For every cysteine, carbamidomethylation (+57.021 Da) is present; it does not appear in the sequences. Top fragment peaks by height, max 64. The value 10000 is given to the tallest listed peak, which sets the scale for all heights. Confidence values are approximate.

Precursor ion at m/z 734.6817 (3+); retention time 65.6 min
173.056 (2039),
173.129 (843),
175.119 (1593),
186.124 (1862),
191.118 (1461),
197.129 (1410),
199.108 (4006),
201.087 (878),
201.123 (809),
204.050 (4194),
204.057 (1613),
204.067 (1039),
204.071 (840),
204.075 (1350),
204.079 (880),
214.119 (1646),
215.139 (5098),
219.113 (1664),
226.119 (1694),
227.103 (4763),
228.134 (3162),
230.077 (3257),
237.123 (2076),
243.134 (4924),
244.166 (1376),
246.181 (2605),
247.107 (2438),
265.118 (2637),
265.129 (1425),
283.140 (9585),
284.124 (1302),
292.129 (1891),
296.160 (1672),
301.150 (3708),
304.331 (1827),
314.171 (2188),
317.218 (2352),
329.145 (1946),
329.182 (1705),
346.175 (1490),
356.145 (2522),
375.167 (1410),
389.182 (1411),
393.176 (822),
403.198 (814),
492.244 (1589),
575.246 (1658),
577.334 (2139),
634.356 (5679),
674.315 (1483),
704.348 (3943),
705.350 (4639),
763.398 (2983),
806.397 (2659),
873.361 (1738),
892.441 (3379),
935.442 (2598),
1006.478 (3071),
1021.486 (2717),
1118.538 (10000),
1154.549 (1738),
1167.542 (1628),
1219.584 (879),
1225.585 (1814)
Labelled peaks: 246.181 = y(2) | 317.218 = y(3) | 577.334 = y(5) | 634.356 = y(6) | 763.398 = y(7) | 892.441 = y(8) | 1021.486 = y(9) | 1118.538 = y(10) | 1219.584 = y(11) | 173.056 = b(2) | 230.077 = b(3) | 329.145 = b(4) | 1006.478 = y(18)-H2O++ | 575.246 = b(6)-H2O | 674.315 = b(7)-H2O | 301.150 = a(4) | 284.124 = internal EGP | 329.182 = internal TVQ | 356.145 = internal PEE | 375.167 = internal QYT-H2O | 389.182 = internal GPYA | 393.176 = internal QYT | 492.244 = internal YTVQ
Leading candidate: GDGVYTVQYTPEEEGPYAVK [very strong, 99%]
Mods: none
Molecular formula: C99H144N22O35
Calculated monoisotopic mass: 2201.0164 Da
Matched intensity: 39%
Cleavages seen: 12 of 19
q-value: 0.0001
Precursor neutral mass: 2201.023 Da
Order not shown by the fragments: G1-D2, Y5-Y9, P16-Y17, V19-K20

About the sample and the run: Digested with trypsin. The spectra were recorded on Q Exactive.